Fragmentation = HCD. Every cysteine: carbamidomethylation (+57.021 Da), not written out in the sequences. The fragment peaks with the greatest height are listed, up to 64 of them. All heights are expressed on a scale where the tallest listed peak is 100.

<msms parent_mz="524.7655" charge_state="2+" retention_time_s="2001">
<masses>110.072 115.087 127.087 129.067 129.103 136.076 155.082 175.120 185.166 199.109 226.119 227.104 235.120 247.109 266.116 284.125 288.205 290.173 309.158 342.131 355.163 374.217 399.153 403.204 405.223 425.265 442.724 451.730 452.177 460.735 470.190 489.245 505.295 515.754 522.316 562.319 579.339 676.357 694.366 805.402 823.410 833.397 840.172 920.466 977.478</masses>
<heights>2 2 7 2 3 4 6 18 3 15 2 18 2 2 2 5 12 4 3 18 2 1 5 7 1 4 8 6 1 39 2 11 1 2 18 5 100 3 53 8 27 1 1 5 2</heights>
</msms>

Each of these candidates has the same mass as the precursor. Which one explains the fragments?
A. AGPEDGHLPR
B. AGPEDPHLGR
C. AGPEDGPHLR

C, which is AGPEDGPHLR. How many b and y ions match? 14 for A, 13 for B and 16 for C.

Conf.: 0.99
Annotated peaks: 175.120 y1 +R; 288.205 y2 +L; 425.265 y3 +H; 522.316 y4 +P; 579.339 y5 +G; 290.173 y5++; 694.366 y6 +D; 823.410 y7 +E; 920.466 y8 +P; 460.735 y8++; 977.478 y9 +G; 489.245 y9++; 129.067 b2 +AG; 226.119 b3 +P; 355.163 b4 +E; 470.190 b5 +D; 505.295 y4-NH3; 562.319 y5-NH3; 676.357 y6-H2O; 805.402 y7-H2O; 403.204 y7-H2O++; 451.730 y8-H2O++; 452.177 b5-H2O; 515.754 precursor-H2O++; 127.087 internal-GP-CO; 155.082 internal-GP; 199.109 internal-PE-CO; 227.104 internal-PE; 235.120 internal-PH; 266.116 internal-GPE-H2O; 284.125 internal-GPE; 342.131 internal-PED; 399.153 internal-GPED; 110.072 imm(H)